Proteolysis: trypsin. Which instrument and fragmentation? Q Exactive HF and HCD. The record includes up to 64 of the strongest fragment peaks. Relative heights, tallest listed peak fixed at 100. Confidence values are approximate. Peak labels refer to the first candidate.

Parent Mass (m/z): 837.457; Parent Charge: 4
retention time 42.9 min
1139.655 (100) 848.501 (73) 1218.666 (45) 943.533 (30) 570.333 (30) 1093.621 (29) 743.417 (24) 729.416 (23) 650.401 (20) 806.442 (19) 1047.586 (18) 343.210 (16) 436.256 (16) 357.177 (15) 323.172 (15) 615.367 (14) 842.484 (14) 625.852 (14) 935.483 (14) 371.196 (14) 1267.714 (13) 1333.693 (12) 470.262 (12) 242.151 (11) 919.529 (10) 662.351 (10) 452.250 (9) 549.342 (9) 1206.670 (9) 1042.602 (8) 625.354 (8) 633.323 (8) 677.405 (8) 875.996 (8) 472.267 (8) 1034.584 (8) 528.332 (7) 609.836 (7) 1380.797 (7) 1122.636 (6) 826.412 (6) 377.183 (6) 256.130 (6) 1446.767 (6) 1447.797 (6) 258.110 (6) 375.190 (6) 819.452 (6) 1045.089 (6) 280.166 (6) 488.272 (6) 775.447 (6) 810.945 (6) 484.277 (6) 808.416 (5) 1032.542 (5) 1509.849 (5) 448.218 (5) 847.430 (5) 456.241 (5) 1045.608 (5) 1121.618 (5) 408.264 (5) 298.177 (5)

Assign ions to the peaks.
242.151,int QI
256.130,b3-H2O
258.110,int QE
280.166,int PVT-H2O
298.177,int PVT
323.172,int PPQ
343.210,y3
357.177,b4-H2O
371.196,int LQE
375.190,b4
377.183,int YVN
436.256,int PPQI
448.218,int YVNA
470.262,b5-H2O
472.267,y9++
484.277,int ILQE
488.272,b5
528.332,y5
549.342,int PPQIL
570.333,y11++
625.354,y12-H2O++
625.852,y12-NH3++
633.323,b6-H2O
662.351,int PEPPQI
729.416,y20+++
743.417,y7
810.945,y15-NH3++
819.452,y15++
842.484,y8
847.430,b8-NH3
875.996,y16++
935.483,b9
943.533,y9
1032.542,b10
1042.602,y10
1045.089,y19++
1093.621,y20++
1122.636,y11-NH3
1139.655,y11
1206.670,y22++
1267.714,y12
1380.797,y13
1509.849,y14

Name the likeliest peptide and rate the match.
SSVTLYVNAPEPPQILQELQPVTVQSGKPAR - 0.99

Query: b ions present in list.
b4, b5, b9 and b10.

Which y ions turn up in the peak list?
y3, y5, y7, y8, y9, y10, y11, y12, y13, y14, y15, y16, y19, y20 and y22.